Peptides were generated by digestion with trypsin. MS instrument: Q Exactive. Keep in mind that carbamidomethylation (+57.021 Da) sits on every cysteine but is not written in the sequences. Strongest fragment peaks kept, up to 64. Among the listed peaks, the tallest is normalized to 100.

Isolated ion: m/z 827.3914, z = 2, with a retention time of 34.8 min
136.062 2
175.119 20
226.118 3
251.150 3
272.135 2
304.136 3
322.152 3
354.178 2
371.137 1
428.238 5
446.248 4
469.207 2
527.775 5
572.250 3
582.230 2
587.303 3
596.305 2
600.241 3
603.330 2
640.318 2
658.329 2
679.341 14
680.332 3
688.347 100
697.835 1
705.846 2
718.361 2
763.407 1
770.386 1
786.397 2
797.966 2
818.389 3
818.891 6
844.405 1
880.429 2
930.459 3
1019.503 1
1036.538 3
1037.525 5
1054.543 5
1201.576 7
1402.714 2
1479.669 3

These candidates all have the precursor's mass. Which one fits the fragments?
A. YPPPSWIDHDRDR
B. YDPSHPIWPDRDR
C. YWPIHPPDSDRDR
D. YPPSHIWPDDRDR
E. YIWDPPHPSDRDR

Answer B: YDPSHPIWPDRDR.

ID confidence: very high
Explained peaks:
- y1, 175.119
- y2-H2O, 272.135
- internal-PSH, 322.152
- y3-H2O, 428.238
- y3, 446.248
- y8++, 527.775
- a5, 572.250
- b5-H2O, 582.230
- y9-H2O++, 587.303
- y9++, 596.305
- b5, 600.241
- y5-H2O, 640.318
- y5, 658.329
- y11-H2O++, 679.341
- y11++, 688.347
- precursor-H2O++, 818.389
- y6, 844.405
- y8-H2O, 1036.538
- y8-NH3, 1037.525
- y8, 1054.543
- b12, 1479.669